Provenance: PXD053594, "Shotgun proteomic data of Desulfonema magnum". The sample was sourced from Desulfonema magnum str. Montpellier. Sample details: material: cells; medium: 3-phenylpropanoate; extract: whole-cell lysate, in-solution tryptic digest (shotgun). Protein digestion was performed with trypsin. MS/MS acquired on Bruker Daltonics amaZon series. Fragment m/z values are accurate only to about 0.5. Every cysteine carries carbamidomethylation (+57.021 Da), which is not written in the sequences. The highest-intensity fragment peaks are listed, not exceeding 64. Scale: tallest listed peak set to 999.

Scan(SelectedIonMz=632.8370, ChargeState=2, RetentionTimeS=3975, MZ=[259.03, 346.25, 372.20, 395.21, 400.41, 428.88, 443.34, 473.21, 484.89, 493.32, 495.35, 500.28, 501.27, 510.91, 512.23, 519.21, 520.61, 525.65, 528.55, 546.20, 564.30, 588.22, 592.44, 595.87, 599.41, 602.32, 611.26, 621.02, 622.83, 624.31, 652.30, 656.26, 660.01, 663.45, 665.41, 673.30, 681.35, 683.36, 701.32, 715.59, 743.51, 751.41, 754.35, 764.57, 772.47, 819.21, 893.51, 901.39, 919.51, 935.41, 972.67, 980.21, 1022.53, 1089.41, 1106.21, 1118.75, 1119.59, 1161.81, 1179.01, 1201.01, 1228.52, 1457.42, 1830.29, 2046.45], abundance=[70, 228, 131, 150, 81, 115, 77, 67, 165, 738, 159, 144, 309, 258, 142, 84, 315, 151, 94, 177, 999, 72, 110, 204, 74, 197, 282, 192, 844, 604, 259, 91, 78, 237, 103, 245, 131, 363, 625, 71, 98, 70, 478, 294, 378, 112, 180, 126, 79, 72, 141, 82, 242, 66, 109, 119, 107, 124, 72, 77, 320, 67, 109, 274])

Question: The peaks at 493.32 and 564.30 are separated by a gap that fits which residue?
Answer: A residue mass of 71.04, that of alanine (A), matches the observed gap of 70.98.

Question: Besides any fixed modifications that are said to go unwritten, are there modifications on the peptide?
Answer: No, there is none to report.

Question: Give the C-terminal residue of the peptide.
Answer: Lysine [K].

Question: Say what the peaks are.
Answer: y3 = 346.25 | b3 = 372.20 | a4 = 473.21 | y4 = 493.32 | b4 = 501.27 | y5 = 564.30 | b5 = 602.32 | precursor-H2O(2+) = 624.31 | y6 = 663.45 | b6-H2O = 683.36 | b6 = 701.32 | b7-H2O = 754.35 | y7 = 764.57 | b7 = 772.47 | y8 = 893.51 | b8-H2O = 901.39 | b8 = 919.51 | y9 = 1022.53

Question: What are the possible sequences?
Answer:
* LEEETVAFAQK (confidence 99%)

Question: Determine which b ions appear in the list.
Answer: b3, b4, b5, b6, b7 and b8.

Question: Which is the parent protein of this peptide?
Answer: Enoyl-CoA hydratase domain-containing protein 3, mitochondrial (dnm_035630, A0A975BKS0), residues 186 to 196.

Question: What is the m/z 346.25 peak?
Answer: mz=346.25; ion=y3; description=the last 3 residues (AQK), charge 1+